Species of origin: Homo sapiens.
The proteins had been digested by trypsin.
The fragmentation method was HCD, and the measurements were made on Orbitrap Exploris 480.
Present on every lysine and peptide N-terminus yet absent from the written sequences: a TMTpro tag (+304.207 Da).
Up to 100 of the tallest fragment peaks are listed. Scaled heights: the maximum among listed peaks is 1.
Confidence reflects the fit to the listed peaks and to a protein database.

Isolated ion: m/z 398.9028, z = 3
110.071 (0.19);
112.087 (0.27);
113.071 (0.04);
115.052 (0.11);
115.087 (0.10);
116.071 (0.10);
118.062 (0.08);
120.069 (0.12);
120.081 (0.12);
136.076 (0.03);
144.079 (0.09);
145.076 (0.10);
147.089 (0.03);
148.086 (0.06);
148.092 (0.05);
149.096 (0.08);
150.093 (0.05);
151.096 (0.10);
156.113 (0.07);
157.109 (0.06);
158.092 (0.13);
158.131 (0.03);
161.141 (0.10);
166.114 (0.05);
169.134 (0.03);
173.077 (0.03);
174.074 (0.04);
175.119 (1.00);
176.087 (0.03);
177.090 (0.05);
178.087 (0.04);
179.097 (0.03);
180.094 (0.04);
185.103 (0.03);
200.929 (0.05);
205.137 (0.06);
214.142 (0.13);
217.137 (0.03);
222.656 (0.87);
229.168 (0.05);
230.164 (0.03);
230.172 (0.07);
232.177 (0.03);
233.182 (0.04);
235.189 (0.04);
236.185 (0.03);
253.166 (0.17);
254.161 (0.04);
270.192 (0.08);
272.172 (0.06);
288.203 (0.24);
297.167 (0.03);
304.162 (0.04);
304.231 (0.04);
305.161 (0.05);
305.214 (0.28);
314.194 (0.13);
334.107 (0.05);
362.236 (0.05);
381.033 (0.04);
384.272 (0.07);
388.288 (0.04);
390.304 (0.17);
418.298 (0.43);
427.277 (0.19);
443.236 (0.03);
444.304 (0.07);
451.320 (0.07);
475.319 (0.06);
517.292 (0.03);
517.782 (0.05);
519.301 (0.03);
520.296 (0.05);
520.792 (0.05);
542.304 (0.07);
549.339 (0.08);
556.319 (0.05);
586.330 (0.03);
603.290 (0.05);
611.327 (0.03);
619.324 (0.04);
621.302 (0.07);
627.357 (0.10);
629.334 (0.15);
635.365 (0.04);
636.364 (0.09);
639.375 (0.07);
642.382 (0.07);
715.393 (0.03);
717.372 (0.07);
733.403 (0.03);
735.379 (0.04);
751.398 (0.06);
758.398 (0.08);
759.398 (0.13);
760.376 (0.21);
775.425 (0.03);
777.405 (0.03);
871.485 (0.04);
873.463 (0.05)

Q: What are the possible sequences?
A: LMSDLRR
Reliability: near certain

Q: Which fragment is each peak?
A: 175.119 is y1 | 166.114 is y2 2+ | 444.304 is y3 | 222.656 is y3 2+ | 777.405 is y6 | 418.298 is b1 | 549.339 is b2 | 751.398 is b4 | 157.109 is y1-H2O | 158.092 is y1-NH3 | 314.194 is y2-NH3 | 427.277 is y3-NH3 | 214.142 is y3-NH3 2+ | 542.304 is y4-NH3 | 629.334 is y5-NH3 | 759.398 is y6-H2O | 760.376 is y6-NH3 | 390.304 is a1 | 270.192 is int LR | 334.107 is int MSD | 112.087 is R-NH3 immonium | 305.214 is cleaved tag

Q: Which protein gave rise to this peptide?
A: Integrator complex subunit 4 (INTS4, Q96HW7), residues 325 to 331.

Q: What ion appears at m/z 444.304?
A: Ion y3 is the peak at m/z 444.304: the last 3 residues (LRR), charge 1+.

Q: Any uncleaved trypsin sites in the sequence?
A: The chain stayed uncut after R6, which makes 1.